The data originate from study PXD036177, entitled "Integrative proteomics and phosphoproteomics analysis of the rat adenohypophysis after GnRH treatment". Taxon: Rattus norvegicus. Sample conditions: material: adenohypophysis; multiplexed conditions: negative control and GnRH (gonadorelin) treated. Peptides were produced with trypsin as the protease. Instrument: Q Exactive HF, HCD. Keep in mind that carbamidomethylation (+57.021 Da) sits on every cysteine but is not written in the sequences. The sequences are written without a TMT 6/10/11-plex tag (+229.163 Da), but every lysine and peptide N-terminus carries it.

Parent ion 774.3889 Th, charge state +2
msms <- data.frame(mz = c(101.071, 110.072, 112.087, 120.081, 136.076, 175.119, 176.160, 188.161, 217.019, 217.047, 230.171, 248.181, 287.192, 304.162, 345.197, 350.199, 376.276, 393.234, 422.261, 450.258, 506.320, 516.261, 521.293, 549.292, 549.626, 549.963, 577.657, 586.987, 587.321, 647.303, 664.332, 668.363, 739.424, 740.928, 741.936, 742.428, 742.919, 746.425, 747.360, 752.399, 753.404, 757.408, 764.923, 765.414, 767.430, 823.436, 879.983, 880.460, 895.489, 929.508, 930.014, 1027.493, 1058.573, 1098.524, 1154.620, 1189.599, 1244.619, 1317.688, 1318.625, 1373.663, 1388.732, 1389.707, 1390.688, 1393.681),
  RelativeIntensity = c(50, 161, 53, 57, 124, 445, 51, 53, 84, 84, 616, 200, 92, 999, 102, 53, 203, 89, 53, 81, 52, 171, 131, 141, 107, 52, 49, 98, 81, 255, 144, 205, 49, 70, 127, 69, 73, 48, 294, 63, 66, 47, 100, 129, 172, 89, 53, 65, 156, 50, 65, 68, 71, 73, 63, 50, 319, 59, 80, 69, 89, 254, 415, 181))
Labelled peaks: y1 +R at 175.12, y2 +E at 304.16, y8 at 1027.49, y9 +A at 1098.52, b1 +G at 287.19, b2 +Y at 450.26, b3 +A at 521.29, b4 +F at 668.36, b5 +V at 767.43, b6 +Q at 895.49, b9 +YAN(+0.98) at 1244.62, b10 +E at 1373.66, a2 at 422.26, Imm-Q at 101.07, Imm-R-NH3 at 112.09, Imm-F at 120.08, Imm-Y at 136.08, tag ion at 230.17
Rank 1: GYAFVQYAN(+0.98)ER
Confidence: 99%
Mods: deamidation on N9 | Elemental formula: C68[13C]4H103N16[15N]O21 | Intensity explained: 43% | Neutral mass: 1546.763 Da